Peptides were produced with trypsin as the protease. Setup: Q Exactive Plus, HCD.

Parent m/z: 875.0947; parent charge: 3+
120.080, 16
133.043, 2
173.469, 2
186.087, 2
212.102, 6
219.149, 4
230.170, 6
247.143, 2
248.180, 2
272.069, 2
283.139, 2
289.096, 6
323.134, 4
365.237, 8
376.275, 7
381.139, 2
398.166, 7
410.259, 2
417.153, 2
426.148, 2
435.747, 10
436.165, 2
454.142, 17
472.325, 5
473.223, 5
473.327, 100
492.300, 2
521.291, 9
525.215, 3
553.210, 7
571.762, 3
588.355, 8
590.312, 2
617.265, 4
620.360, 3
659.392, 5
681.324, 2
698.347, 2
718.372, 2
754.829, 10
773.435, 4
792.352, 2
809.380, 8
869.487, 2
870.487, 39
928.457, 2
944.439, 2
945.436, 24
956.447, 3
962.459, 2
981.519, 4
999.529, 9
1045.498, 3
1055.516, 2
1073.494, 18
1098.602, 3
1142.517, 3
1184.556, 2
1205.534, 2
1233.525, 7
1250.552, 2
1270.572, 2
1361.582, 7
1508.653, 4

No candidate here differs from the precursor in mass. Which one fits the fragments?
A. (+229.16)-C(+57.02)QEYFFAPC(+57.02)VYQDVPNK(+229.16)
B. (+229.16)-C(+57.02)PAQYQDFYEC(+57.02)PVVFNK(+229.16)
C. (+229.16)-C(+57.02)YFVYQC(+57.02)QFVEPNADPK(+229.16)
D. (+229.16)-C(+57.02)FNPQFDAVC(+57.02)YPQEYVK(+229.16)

The answer is (+229.16)-C(+57.02)YFVYQC(+57.02)QFVEPNADPK(+229.16), option C. The b and y ions that match come to 1 for A, 1 for B, 11 for C and 1 for D.

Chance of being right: 0.99
Peak annotations: 120.080 (Imm-F) | 133.043 (Imm-C(cam)) | 186.087 (internal NA) | 212.102 (internal PN) | 219.149 (internal FV-CO) | 230.170 (tag ion) | 247.143 (internal FV) | 283.139 (internal PNA) | 289.096 (internal QC(+57.02)) | 376.275 (y1) | 398.166 (internal PNAD) | 417.153 (internal QC(+57.02)Q) | 435.747 (y6 2+) | 436.165 (internal C(+57.02)QF) | 473.327 (y2) | 588.355 (y3) | 659.392 (y4) | 773.435 (y5) | 870.487 (y6) | 962.459 (b5) | 981.519 (y7-H2O) | 999.529 (y7) | 1073.494 (b6-NH3) | 1098.602 (y8) | 1233.525 (b7-NH3) | 1250.552 (b7) | 1361.582 (b8-NH3) | 1508.653 (b9-NH3)